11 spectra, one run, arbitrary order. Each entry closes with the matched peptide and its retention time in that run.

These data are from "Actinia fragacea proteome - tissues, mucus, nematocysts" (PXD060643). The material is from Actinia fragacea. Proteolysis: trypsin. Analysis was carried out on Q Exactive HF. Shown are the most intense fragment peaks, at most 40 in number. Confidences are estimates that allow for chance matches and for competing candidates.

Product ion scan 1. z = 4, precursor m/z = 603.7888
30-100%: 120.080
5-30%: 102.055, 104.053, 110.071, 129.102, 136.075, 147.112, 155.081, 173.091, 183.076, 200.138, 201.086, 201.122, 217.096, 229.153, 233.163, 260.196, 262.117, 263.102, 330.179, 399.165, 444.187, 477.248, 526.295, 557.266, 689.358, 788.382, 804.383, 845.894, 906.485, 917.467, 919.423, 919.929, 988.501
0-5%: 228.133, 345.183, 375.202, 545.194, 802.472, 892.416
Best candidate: EAFNLFDTDKDQAIDYHELK - 99%
Labelled peaks:
* 102.06 = a1
* 110.07 = Imm-H
* 120.08 = Imm-F
* 129.10 = y1-H2O
* 136.08 = Imm-Y
* 147.11 = y1
* 173.09 = a2
* 183.08 = b2-H2O
* 200.14 = int. NL-CO
* 201.09 = b2
* 228.13 = int. NL
* 260.20 = y2
* 262.12 = int. FN
* 263.10 = int. FD
* 345.18 = y5++
* 375.20 = int. FNL
* 444.19 = b4-H2O
* 526.30 = y4
* 545.19 = int. DYHE
* 557.27 = b5-H2O
* 689.36 = y5
* 788.38 = y13++
* 804.38 = y6
* 845.89 = y14++
* 917.47 = y7
* 919.42 = y15++
* 919.93 = y15++ isotope
* 988.50 = y8
RT: 54.9 min

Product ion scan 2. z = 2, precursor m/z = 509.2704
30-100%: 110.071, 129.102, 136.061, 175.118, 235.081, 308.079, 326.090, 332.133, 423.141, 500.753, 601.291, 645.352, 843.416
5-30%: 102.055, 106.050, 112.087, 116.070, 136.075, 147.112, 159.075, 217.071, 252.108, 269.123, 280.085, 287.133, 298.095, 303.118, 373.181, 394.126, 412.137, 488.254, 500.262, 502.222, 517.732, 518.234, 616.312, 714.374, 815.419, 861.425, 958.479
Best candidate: RTDEVIER - 99%
Labelled peaks:
* 102.06 = Imm-E
* 112.09 = Imm-R-NH3
* 175.12 = y1
* 287.13 = y2-NH3
* 373.18 = b3
* 500.26 = parent-H2O++
* 500.75 = parent-NH3++
* 502.22 = b4
* 601.29 = b5
* 645.35 = y5
* 714.37 = b6
* 815.42 = a7
* 843.42 = b7
* 861.43 = y7
RT: 9.5 min

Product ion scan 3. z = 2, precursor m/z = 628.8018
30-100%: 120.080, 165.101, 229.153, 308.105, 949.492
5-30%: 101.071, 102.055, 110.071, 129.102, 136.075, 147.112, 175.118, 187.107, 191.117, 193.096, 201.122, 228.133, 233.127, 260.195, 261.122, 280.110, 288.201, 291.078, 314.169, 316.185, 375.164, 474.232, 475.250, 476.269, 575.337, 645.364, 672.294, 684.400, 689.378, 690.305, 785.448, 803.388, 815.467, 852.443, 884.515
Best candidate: FC[Carbamidomethyl]PYNVSELK - 99%
Labelled peaks:
* 102.06 = Imm-E
* 120.08 = Imm-F
* 129.10 = y1-H2O
* 136.08 = Imm-Y
* 147.11 = y1
* 187.11 = int. VS
* 233.13 = int. PY-CO
* 260.20 = y2
* 261.12 = int. PY
* 280.11 = a2
* 308.11 = b2
* 375.16 = int. PYN
* 474.23 = int. PYNV
* 475.25 = y8++
* 476.27 = y4
* 575.34 = y5
* 689.38 = y6
* 690.31 = int. PYNVSE
* 852.44 = y7
* 949.49 = y8
RT: 41.5 min

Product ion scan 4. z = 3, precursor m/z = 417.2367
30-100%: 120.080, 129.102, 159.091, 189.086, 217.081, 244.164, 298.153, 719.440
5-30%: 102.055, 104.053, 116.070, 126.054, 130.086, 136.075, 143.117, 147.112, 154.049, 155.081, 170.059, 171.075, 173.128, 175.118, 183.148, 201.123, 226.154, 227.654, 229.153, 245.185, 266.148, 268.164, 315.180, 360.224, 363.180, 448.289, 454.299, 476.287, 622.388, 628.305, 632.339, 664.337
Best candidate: SEWKPPAPIPK - 99%
Labelled peaks:
* 102.06 = Imm-E
* 129.10 = y1-H2O
* 130.09 = y1-NH3
* 147.11 = y1
* 159.09 = Imm-W
* 189.09 = a2
* 217.08 = b2
* 226.15 = y2-H2O
* 227.65 = y4++
* 244.16 = y2
* 266.15 = int. PPA
* 315.18 = int. WK
* 360.22 = y7++
* 363.18 = b6++
* 454.30 = y4
* 476.29 = int. PPAPI
* 622.39 = y6
* 628.31 = b5
* 719.44 = y7
RT: 30.5 min

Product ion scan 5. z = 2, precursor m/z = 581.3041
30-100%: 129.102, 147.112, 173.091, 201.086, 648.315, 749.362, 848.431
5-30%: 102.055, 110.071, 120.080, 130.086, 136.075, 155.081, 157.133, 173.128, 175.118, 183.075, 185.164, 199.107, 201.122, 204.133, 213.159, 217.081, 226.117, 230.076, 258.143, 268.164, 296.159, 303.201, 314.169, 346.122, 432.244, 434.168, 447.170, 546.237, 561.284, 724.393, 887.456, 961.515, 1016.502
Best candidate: EAIVTSEEVGK - 99%
Labelled peaks:
* 102.06 = a1
* 129.10 = y1-H2O
* 130.09 = y1-NH3
* 147.11 = y1
* 173.09 = a2
* 173.13 = int. VT-CO
* 183.08 = b2-H2O
* 185.16 = int. IV-CO
* 201.09 = b2
* 201.12 = int. VT
* 204.13 = y2
* 213.16 = int. IV
* 217.08 = int. SE
* 296.16 = b3-H2O
* 303.20 = y3
* 314.17 = b3
* 346.12 = int. SEE
* 432.24 = y4
* 447.17 = int. TSEE
* 561.28 = y5
* 648.32 = y6
* 749.36 = y7
* 848.43 = y8
* 961.52 = y9
RT: 23.0 min

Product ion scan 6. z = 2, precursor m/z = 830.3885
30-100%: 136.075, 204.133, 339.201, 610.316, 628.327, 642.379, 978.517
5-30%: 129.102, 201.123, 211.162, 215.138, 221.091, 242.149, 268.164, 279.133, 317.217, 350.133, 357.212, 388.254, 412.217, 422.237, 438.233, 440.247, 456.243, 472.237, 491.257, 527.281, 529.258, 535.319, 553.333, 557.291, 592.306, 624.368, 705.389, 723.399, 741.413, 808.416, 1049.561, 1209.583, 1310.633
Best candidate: YGETC[Carbamidomethyl]AGLEQYAIGK - 99%
Labelled peaks:
* 129.10 = y1-H2O
* 136.08 = Imm-Y
* 204.13 = y2
* 221.09 = b2
* 242.15 = int. AGL
* 317.22 = y3
* 350.13 = b3
* 388.25 = y4
* 808.42 = y7
* 978.52 = y9
* 1049.56 = y10
* 1209.58 = y11
* 1310.63 = y12
RT: 45.4 min

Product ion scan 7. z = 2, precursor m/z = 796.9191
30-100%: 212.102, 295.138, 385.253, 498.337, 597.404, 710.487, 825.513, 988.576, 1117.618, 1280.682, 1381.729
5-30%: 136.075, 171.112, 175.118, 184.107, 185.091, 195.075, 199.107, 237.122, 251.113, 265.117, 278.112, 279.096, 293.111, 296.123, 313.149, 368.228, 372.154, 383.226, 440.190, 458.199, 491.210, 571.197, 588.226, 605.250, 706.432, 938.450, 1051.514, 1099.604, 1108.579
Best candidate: NPTYEYDIVLPIR - 99%
Labelled peaks:
* 136.08 = Imm-Y
* 171.11 = int. PT-CO
* 175.12 = y1
* 184.11 = a2
* 195.08 = b2-NH3
* 199.11 = int. PT
* 212.10 = b2
* 237.12 = int. TY-CO
* 265.12 = int. TY
* 279.10 = int. YD
* 293.11 = int. YE
* 295.14 = b3-H2O
* 296.12 = b3-NH3
* 313.15 = b3
* 368.23 = y3-NH3
* 385.25 = y3
* 458.20 = b4-H2O
* 491.21 = int. PTYE
* 498.34 = y4
* 571.20 = int. YEYD
* 588.23 = b5-NH3
* 597.40 = y5
* 605.25 = b5
* 710.49 = y6
* 825.51 = y7
* 988.58 = y8
* 1099.60 = y9-H2O
* 1117.62 = y9
* 1280.68 = y10
* 1381.73 = y11
RT: 63.8 min

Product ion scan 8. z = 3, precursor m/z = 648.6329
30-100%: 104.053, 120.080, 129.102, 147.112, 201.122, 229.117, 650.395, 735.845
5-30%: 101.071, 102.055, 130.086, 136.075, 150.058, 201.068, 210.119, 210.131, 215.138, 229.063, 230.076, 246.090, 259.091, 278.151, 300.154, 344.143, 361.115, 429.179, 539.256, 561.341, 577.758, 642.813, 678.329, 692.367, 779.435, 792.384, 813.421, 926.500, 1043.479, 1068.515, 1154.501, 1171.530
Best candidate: MNDLDALQDDHDGLLMK - 99%
Labelled peaks:
* 101.07 = Imm-Q
* 104.05 = Imm-M
* 129.10 = y1-H2O
* 130.09 = y1-NH3
* 147.11 = y1
* 201.12 = int. DL-CO
* 229.06 = b2-NH3
* 229.12 = int. DL
* 230.08 = int. ND
* 246.09 = b2
* 278.15 = y2
* 300.15 = int. LDA
* 344.14 = int. DLD
* 361.12 = b3
* 561.34 = y5
* 577.76 = y10-NH3++
* 642.81 = y11++
* 678.33 = y12++
* 735.85 = y13++
* 792.38 = y14++
* 813.42 = y7
* 1043.48 = y9
* 1154.50 = y10-NH3
* 1171.53 = y10
RT: 52.6 min

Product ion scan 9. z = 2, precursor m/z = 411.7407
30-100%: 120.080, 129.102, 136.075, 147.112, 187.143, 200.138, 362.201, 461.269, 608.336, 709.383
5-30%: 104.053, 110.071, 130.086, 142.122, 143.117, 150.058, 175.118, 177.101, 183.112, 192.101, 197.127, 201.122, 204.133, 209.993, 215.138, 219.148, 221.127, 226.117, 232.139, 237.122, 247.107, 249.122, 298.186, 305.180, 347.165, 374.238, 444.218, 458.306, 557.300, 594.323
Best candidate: ITFVGGTK - 99%
Labelled peaks:
* 120.08 = Imm-F
* 129.10 = y1-H2O
* 130.09 = y1-NH3
* 147.11 = y1
* 187.14 = a2
* 197.13 = b2-H2O
* 215.14 = b2
* 221.13 = int. TF-CO
* 249.12 = int. TF
* 305.18 = y3
* 362.20 = b3
* 461.27 = b4
* 557.30 = b6-H2O
* 608.34 = y6
* 709.38 = y7
RT: 23.8 min

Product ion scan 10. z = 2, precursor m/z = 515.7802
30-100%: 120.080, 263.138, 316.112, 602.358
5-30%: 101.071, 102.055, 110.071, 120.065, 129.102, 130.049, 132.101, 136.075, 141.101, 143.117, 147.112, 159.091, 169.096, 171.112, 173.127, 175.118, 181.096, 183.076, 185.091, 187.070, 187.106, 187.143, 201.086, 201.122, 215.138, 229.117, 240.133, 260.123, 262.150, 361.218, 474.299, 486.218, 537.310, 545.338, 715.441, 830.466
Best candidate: [Acetyl]-SADLGALVSR - 99%
Labelled peaks:
* 102.06 = a1
* 130.05 = b1
* 143.12 = int. LG-CO
* 169.10 = int. VS-H2O
* 171.11 = int. LG
* 175.12 = y1
* 183.08 = b2-H2O
* 187.07 = int. AD
* 187.11 = int. VS
* 201.09 = b2
* 201.12 = int. DL-CO
* 229.12 = int. DL
* 262.15 = y2
* 316.11 = b3
* 361.22 = y3
* 474.30 = y4
* 486.22 = b5
* 545.34 = y5
* 602.36 = y6
* 715.44 = y7
* 830.47 = y8
RT: 58.6 min

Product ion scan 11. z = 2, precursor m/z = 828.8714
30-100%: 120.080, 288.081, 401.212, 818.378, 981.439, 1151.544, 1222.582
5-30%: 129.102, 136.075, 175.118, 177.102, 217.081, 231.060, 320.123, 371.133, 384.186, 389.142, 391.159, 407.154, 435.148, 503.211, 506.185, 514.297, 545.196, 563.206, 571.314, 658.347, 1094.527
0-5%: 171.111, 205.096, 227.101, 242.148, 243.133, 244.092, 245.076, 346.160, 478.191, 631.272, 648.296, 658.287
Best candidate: DDGFAGIYC[Carbamidomethyl]SGLPER - 99%
Labelled peaks:
* 120.08 = Imm-F
* 136.08 = Imm-Y
* 171.11 = int. GI
* 175.12 = y1
* 177.10 = int. GF-CO
* 205.10 = int. GF
* 227.10 = int. PE
* 231.06 = b2
* 242.15 = int. AGI
* 288.08 = b3
* 320.12 = int. DGF
* 384.19 = y3-NH3
* 391.16 = int. DGFA
* 401.21 = y3
* 407.15 = a4
* 435.15 = b4
* 478.19 = a5
* 506.19 = b5
* 514.30 = y4
* 545.20 = b6-H2O
* 563.21 = b6
* 571.31 = y5
* 658.35 = y6
* 818.38 = y7
* 981.44 = y8
* 1094.53 = y9
* 1151.54 = y10
* 1222.58 = y11
RT: 57.1 min